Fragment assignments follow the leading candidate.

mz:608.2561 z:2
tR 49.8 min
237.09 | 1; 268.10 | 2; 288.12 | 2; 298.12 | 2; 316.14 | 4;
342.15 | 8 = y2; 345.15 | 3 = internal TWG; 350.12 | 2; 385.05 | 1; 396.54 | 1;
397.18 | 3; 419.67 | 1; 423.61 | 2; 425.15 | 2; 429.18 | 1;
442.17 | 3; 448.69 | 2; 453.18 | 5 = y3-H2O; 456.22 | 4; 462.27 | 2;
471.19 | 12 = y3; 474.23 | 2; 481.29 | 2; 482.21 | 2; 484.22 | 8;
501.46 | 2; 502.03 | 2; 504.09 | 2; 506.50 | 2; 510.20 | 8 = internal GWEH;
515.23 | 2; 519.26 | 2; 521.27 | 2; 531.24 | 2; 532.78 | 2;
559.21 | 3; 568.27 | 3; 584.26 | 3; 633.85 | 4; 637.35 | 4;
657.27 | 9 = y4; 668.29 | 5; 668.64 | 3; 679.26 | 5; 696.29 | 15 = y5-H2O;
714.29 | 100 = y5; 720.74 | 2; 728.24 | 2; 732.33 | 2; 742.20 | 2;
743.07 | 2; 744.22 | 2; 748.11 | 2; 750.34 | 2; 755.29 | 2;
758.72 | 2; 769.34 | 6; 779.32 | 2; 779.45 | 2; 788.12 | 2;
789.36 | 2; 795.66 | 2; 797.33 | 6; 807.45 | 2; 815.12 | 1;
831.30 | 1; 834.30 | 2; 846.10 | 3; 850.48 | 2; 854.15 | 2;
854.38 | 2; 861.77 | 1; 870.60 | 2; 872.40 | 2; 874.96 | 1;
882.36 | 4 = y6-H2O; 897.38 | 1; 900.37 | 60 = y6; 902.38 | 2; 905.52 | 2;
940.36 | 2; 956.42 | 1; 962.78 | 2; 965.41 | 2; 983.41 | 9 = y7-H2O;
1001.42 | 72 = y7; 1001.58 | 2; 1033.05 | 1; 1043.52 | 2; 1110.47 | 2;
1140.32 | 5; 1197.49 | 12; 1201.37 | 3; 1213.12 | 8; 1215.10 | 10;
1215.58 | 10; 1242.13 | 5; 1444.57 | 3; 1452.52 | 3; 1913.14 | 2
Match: DVTWGWEHW, 99%
PTMs: none
Precursor error: -13.9 ppm
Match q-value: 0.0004
Source protein: Methyltransferase-like 26 (METTL26, Q96S19)
Protein positions: 86-94
Order taken from the database: D1-V2, H8-W9

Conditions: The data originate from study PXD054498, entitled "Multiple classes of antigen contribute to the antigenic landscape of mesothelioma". The sample material stems from Homo sapiens. Recorded for this sample: material: pleural effusion cells; clinical group: epithelioid malignant pleural mesothelioma; extract: HLA class I peptides (W6/32 immunoprecipitation). Digestion enzyme: none used. Instrument: Bruker Daltonics timsTOF series.